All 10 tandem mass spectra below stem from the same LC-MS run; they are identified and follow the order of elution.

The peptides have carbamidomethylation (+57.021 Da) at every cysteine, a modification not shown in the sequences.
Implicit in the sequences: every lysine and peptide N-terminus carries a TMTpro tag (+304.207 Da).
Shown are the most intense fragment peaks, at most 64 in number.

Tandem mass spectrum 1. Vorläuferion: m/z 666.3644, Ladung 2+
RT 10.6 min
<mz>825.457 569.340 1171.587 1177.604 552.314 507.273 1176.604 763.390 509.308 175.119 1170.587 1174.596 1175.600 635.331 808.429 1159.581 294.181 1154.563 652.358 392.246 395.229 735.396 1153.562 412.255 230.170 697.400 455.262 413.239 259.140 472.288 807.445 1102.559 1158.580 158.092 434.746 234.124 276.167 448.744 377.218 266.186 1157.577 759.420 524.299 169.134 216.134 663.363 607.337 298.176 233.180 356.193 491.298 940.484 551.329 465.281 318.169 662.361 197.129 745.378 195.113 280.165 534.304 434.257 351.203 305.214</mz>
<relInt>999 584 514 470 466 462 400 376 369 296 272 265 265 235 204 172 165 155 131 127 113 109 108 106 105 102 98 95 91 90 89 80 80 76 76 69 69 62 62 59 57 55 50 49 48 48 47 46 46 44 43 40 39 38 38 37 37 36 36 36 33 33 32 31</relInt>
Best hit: SDQQPPVTR 0.99
Fragment annotation: 175.12 = y1+, 276.17 = y2+, 472.29 = y4+, 569.34 = y5+, 697.40 = y6+, 825.46 = y7+, 940.48 = y8+, 392.25 = b1+, 507.27 = b2+, 635.33 = b3+, 763.39 = b4+, 158.09 = y1-NH3+, 259.14 = y2-NH3+, 455.26 = y4-NH3+, 551.33 = y5-H2O+, 552.31 = y5-NH3+, 807.45 = y7-H2O+, 808.43 = y7-NH3+, 745.38 = b4-H2O+, 607.34 = a3+, 735.40 = a4+, 169.13 = internal-PV-CO, 195.11 = internal-PP, 197.13 = internal-PV, 280.17 = internal-PVT-H2O, 294.18 = internal-PPV, 298.18 = internal-PVT, 395.23 = internal-PPVT, 305.21 = whole tag

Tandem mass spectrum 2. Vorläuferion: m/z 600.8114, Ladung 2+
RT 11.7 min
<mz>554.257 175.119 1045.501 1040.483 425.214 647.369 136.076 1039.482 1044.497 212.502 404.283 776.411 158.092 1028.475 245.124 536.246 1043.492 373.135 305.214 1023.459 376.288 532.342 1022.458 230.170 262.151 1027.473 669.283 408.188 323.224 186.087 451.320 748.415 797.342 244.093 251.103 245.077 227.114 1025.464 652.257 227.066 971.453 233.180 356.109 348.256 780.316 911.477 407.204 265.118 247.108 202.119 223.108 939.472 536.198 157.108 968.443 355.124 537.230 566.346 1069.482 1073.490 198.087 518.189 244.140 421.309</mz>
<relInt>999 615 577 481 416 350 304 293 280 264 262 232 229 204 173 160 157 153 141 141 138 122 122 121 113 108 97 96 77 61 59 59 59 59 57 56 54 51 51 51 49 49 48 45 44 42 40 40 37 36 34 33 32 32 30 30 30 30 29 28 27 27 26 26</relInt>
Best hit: VQDEYSR 0.99
Fragment annotation: 175.12 = y1+, 262.15 = y2+, 425.21 = y3+, 554.26 = y4+, 669.28 = y5+, 797.34 = y6+, 404.28 = b1+, 532.34 = b2+, 647.37 = b3+, 776.41 = b4+, 939.47 = b5+, 157.11 = y1-H2O+, 158.09 = y1-NH3+, 244.14 = y2-H2O+, 245.12 = y2-NH3+, 407.20 = y3-H2O+, 408.19 = y3-NH3+, 536.25 = y4-H2O+, 537.23 = y4-NH3+, 652.26 = y5-NH3+, 780.32 = y6-NH3+, 376.29 = a1+, 748.42 = a4+, 911.48 = a5+, 223.11 = internal-YS-CO, 227.07 = internal-DE-H2O, 244.09 = internal-QD, 245.08 = internal-DE, 251.10 = internal-YS, 355.12 = internal-QDE-H2O, 373.14 = internal-QDE, 536.20 = internal-QDEY, 136.08 = Imm-Y, 305.21 = whole tag

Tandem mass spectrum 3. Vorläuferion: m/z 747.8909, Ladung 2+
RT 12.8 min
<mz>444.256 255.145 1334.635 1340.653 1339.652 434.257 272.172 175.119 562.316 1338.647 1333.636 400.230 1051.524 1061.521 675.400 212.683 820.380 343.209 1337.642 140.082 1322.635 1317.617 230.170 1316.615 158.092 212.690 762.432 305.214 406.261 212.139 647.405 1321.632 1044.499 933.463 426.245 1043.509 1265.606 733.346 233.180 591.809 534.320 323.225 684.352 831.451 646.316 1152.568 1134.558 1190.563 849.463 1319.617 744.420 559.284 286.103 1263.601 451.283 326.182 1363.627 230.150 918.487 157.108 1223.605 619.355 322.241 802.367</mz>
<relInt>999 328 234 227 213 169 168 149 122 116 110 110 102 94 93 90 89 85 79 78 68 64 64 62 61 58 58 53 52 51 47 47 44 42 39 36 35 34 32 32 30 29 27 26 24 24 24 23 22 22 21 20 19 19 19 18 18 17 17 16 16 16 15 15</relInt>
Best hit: EQLSSSDTAPR 0.99
Fragment annotation: 175.12 = y1+, 272.17 = y2+, 343.21 = y3+, 444.26 = y4+, 559.28 = y5+, 646.32 = y6+, 733.35 = y7+, 820.38 = y8+, 933.46 = y9+, 1061.52 = y10+, 434.26 = b1+, 562.32 = b2+, 675.40 = b3+, 762.43 = b4+, 849.46 = b5+, 1051.52 = b7+, 1152.57 = b8+, 1223.61 = b9+, 157.11 = y1-H2O+, 158.09 = y1-NH3+, 255.15 = y2-NH3+, 326.18 = y3-NH3+, 426.25 = y4-H2O+, 802.37 = y8-H2O+, 1043.51 = y10-H2O+, 1044.50 = y10-NH3+, 744.42 = b4-H2O+, 831.45 = b5-H2O+, 918.49 = b6-H2O+, 1134.56 = b8-H2O+, 406.26 = a1+, 534.32 = a2+, 647.41 = a3+, 305.21 = whole tag

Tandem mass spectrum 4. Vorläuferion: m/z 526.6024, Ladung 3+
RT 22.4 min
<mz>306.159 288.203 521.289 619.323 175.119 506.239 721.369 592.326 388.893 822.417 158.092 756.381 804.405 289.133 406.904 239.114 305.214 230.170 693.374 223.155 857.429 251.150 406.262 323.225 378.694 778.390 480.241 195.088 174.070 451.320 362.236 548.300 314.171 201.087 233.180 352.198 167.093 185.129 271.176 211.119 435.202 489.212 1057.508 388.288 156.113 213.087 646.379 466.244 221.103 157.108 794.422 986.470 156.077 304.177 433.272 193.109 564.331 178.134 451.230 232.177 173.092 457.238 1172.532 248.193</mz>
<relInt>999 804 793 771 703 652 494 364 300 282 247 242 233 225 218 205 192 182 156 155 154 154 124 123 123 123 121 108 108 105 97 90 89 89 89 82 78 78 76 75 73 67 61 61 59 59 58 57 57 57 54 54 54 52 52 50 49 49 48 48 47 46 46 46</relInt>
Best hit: TDAETHLAEMR 0.99
Fragment annotation: 175.12 = y1+, 306.16 = y2+, 435.20 = y3+, 506.24 = y4+, 619.32 = y5+, 756.38 = y6+, 378.69 = y6++, 857.43 = y7+, 986.47 = y8+, 1057.51 = y9+, 1172.53 = y10+, 406.26 = b1+, 521.29 = b2+, 592.33 = b3+, 721.37 = b4+, 822.42 = b5+, 480.24 = b6++, 157.11 = y1-H2O+, 158.09 = y1-NH3+, 289.13 = y2-NH3+, 489.21 = y4-NH3+, 804.41 = b5-H2O+, 564.33 = a3+, 693.37 = a4+, 794.42 = a5+, 173.09 = internal-AE-CO, 185.13 = internal-LA, 201.09 = internal-AE, 211.12 = internal-TH-CO, 221.10 = internal-TH-H2O, 223.16 = internal-HL-CO, 239.11 = internal-TH, 251.15 = internal-HL, 314.17 = internal-LAE, 352.20 = internal-THL, 451.23 = internal-HLAE, 305.21 = whole tag

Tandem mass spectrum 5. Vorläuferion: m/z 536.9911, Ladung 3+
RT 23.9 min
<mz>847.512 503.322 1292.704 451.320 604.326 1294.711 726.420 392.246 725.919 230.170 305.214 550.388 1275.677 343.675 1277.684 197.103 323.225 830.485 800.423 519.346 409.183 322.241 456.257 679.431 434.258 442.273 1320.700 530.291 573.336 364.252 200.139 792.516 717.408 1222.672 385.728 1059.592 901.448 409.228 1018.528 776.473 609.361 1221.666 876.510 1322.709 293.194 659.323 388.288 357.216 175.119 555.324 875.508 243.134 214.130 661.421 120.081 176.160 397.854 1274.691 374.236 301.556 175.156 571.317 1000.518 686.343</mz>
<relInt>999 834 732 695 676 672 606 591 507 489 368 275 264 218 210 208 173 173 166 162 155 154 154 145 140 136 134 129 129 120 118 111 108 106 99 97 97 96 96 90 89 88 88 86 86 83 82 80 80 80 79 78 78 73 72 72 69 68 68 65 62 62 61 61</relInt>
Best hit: SPDGRIEVK 0.99
Fragment annotation: 451.32 = y1+, 550.39 = y2+, 679.43 = y3+, 792.52 = y4+, 503.32 = y6++, 609.36 = y8++, 392.25 = b1+, 604.33 = b3+, 409.23 = b5++, 530.29 = b7++, 661.42 = y3-H2O+, 800.42 = b5-NH3+, 571.32 = b8-NH3++, 364.25 = a1+, 456.26 = internal-GRIE, 305.21 = whole tag

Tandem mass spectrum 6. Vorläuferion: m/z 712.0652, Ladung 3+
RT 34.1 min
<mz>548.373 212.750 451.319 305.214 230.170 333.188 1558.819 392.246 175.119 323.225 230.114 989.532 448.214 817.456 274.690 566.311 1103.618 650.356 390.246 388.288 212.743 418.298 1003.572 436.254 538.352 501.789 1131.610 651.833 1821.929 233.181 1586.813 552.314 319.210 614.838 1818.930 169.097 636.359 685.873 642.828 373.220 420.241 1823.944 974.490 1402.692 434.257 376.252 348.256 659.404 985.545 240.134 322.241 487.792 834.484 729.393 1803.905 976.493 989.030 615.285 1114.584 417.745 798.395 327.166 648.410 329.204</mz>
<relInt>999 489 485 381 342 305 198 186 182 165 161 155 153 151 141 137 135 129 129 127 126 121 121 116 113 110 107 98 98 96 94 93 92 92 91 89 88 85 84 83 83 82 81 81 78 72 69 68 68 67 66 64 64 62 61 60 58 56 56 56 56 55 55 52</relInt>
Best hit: MLREPAEPAASEPK 0.99
Fragment annotation: 451.32 = y1+, 548.37 = y2+, 274.69 = y2++, 1003.57 = y7+, 436.25 = b1+, 834.48 = b4+, 417.75 = b4++, 501.79 = b6++, 1131.61 = b7+, 566.31 = b7++, 614.84 = b8++, 650.36 = b9++, 685.87 = b10++, 729.39 = b11++, 1586.81 = b12+, 659.40 = y3-H2O+, 817.46 = b4-NH3+, 985.55 = b6-NH3+, 1114.58 = b7-NH3+, 1103.62 = a7+, 1558.82 = a12+, 230.11 = internal-AAS, 240.13 = internal-PAA, 327.17 = internal-PAAS, 305.21 = whole tag

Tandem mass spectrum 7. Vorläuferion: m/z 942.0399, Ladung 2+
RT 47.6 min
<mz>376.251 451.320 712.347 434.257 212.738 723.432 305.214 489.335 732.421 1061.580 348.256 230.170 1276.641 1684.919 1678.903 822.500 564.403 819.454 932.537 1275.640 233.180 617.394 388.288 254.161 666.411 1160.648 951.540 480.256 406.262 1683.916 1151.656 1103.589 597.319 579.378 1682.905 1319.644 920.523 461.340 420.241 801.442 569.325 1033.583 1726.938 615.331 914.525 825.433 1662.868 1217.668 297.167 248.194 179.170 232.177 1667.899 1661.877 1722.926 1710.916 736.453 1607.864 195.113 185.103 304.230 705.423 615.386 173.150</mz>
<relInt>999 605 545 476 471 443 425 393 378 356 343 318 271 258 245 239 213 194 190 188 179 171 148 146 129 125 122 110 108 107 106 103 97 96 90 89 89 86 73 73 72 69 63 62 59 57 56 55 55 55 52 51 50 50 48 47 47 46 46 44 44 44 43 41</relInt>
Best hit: AIQDSLEVGSQK 0.99
Fragment annotation: 451.32 = y1+, 579.38 = y2+, 666.41 = y3+, 723.43 = y4+, 822.50 = y5+, 951.54 = y6+, 1151.66 = y8+, 376.25 = b1+, 489.34 = b2+, 617.39 = b3+, 732.42 = b4+, 819.45 = b5+, 932.54 = b6+, 1061.58 = b7+, 1160.65 = b8+, 1217.67 = b9+, 705.42 = y4-H2O+, 801.44 = b5-H2O+, 914.53 = b6-H2O+, 348.26 = a1+, 461.34 = a2+, 1033.58 = a7+, 305.21 = whole tag

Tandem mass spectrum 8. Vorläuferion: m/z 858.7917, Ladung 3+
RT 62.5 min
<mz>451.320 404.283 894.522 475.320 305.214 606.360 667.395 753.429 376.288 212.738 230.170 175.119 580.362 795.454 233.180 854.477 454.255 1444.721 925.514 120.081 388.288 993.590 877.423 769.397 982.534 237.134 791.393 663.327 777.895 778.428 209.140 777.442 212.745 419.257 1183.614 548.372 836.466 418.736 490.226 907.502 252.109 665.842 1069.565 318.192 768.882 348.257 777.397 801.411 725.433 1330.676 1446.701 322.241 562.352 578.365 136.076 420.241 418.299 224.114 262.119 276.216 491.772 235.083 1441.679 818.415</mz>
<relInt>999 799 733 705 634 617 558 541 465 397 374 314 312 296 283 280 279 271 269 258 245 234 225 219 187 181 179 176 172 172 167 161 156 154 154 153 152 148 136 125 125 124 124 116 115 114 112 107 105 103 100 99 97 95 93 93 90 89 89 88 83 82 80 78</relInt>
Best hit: VAMFTAGSNFNHVVQSEK 0.99
Fragment annotation: 451.32 = y1+, 580.36 = y2+, 667.40 = y3+, 795.45 = y4+, 894.52 = y5+, 993.59 = y6+, 404.28 = b1+, 475.32 = b2+, 606.36 = b3+, 753.43 = b4+, 854.48 = b5+, 925.51 = b6+, 982.53 = b7+, 1069.57 = b8+, 1183.61 = b9+, 1330.68 = b10+, 1444.72 = b11+, 791.39 = b12++, 562.35 = y2-H2O+, 777.44 = y4-H2O+, 778.43 = y4-NH3+, 836.47 = b5-H2O+, 907.50 = b6-H2O+, 376.29 = a1+, 578.37 = a3+, 725.43 = a4+, 209.14 = internal-HV-CO, 224.11 = internal-NH-CO, 237.13 = internal-HV, 252.11 = internal-NH, 262.12 = internal-NF, 120.08 = Imm-F, 305.21 = whole tag

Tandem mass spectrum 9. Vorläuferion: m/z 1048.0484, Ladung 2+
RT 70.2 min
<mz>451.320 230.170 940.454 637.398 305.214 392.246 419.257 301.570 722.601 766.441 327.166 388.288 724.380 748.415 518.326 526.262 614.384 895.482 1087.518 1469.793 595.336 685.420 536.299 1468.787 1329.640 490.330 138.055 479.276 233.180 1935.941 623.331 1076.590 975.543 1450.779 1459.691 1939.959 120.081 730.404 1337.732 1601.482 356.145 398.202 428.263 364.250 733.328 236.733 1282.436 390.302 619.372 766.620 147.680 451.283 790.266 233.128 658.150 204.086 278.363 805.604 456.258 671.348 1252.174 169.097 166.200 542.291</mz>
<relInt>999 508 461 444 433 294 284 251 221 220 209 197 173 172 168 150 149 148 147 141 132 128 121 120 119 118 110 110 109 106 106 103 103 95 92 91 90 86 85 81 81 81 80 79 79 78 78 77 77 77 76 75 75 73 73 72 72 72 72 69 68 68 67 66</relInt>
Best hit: SSGSTTDFLEEWK 0.99
Fragment annotation: 451.32 = y1+, 637.40 = y2+, 766.44 = y3+, 895.48 = y4+, 392.25 = b1+, 479.28 = b2+, 536.30 = b3+, 623.33 = b4+, 724.38 = b5+, 940.45 = b7+, 1087.52 = b8+, 1329.64 = b10+, 364.25 = a1+, 451.28 = a2+, 595.34 = a4+, 120.08 = Imm-F, 305.21 = whole tag

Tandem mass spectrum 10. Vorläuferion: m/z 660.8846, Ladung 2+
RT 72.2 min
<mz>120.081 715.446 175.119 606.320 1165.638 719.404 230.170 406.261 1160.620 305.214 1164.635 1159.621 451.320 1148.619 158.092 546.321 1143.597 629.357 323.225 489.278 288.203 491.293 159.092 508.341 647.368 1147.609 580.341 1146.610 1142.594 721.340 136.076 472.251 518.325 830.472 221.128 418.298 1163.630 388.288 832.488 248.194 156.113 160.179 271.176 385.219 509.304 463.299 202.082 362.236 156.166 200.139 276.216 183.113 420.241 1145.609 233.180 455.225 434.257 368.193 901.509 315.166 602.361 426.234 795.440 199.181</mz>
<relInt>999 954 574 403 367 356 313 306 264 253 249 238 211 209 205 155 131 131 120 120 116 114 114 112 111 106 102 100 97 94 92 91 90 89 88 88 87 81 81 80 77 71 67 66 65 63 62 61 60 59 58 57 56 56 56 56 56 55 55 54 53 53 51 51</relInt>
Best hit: WDLISNLR 0.99
Fragment annotation: 175.12 = y1+, 288.20 = y2+, 489.28 = y4+, 602.36 = y5+, 715.45 = y6+, 830.47 = y7+, 491.29 = b1+, 606.32 = b2+, 719.40 = b3+, 832.49 = b4+, 158.09 = y1-NH3+, 271.18 = y2-NH3+, 385.22 = y3-NH3+, 472.25 = y4-NH3+, 901.51 = b5-H2O+, 463.30 = a1+, 315.17 = internal-ISN, 159.09 = Imm-W, 305.21 = whole tag

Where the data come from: This one is from Rattus norvegicus. Sample details: material: whole brain. Protein digestion was performed with trypsin. Instrument used: Orbitrap Fusion. Fragmentation used: HCD.